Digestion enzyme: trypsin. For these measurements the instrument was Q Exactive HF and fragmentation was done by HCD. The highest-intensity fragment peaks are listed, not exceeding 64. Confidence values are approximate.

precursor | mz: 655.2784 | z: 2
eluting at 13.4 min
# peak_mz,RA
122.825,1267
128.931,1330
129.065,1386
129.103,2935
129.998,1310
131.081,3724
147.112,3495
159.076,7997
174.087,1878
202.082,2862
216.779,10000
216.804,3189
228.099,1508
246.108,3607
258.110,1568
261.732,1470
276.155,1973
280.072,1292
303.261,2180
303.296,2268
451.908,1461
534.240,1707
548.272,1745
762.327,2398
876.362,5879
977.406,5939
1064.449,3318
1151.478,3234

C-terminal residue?
Residue: lysine (K).

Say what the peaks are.
129.10 y(1)-H2O; 131.08 a(2); 147.11 y(1); 159.08 b(2); 228.10 b(3)-H2O; 246.11 b(3); 276.16 y(2); 534.24 y(4); 762.33 y(6); 876.36 y(7); 977.41 y(8); 1064.45 y(9); 1151.48 y(10)

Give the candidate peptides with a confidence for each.
TGSSTNNNEEEK [almost certain]

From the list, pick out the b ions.
b2 and b3.

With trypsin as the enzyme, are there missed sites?
None were missed.